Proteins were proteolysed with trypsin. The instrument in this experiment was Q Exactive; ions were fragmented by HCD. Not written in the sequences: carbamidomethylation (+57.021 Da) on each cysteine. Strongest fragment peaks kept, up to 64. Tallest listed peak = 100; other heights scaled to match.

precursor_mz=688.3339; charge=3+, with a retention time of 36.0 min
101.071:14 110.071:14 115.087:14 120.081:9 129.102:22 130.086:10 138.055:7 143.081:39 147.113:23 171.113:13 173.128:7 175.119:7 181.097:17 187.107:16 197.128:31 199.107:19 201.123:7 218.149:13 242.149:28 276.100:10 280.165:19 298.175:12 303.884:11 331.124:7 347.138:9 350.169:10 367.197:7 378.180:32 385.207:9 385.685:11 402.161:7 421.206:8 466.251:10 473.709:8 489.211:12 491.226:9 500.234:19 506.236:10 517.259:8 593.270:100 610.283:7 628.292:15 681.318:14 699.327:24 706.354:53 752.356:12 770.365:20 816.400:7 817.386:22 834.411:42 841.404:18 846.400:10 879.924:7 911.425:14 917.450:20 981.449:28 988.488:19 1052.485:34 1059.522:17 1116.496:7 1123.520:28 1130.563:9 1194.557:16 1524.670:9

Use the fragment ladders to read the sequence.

A neutral mass of 2061.980 Da follows from the precursor at m/z 688.3339 with charge 3+.

y series (read from the C-terminus; start 19.018, water plus a proton):
y1 147.113: +128.095 = K
y2 218.149: +71.036 = A
y3 378.180: +160.031 = C(+57.02)
y4 506.236: +128.056 = Q
y5 593.270: +87.034 = S
y6 706.354: +113.084 = L/I
y7 834.411: +128.057 = Q
y8 981.449: +147.038 = M(+15.99)
y9 1052.485: +71.036 = A
y10 1123.520: +71.035 = A
y11 1194.557: +71.037 = A
y(n) 1524.670: +330.113 = a gap, not read here
From the last y ion to the intact peptide (MH+): 538.32 = a gap, not read here

b series | from N-terminus | start H+ (1.007):
b2 143.081: +142.074 = a mass that would fit A + A
b3 242.149: +99.068 = V

b 242.149 plus y 1524.670 differs from the neutral mass plus two protons by 297.18 = a gap, not read here

Partial sequence: {142.074}V{297.18}{330.113}AAAM[+15.9949]QLSQCAK. I and L are not distinguished.

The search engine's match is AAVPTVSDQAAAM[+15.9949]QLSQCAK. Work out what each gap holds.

AA accounts for the 142.074 gap (calc. 142.074).
PTV accounts for the 297.18 gap (calc. 297.169).
SDQ accounts for the 330.113 gap (calc. 330.118).
Peptide mass: 2061.982 Da (calculated).

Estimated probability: 99%
Labelled peaks:
101.071: imm(Q)
115.087: a2
129.102: y1-H2O
130.086: y1-NH3
143.081: b2
147.113: y1
171.113: int AV
181.097: int PT-H2O
187.107: int VS
197.128: int VP
199.107: int PT
201.123: y2-NH3
218.149: y2
242.149: b3
276.100: int M[+15.9949]Q
280.165: int VPT-H2O
298.175: int VPT
331.124: int SDQ
347.138: int AM[+15.9949]Q
378.180: y3
385.207: int PTVS
402.161: int SDQA
489.211: y4-NH3
491.226: y8++
500.234: int PTVSD
506.236: y4
593.270: y5
628.292: int PTVSDQ
706.354: y6
816.400: y7-H2O
817.386: y7-NH3
834.411: y7
911.425: y17++
917.450: y8-CH4SO
981.449: y8
988.488: y9-CH4SO
1052.485: y9
1059.522: y10-CH4SO
1123.520: y10
1130.563: y11-CH4SO
1194.557: y11
1524.670: y14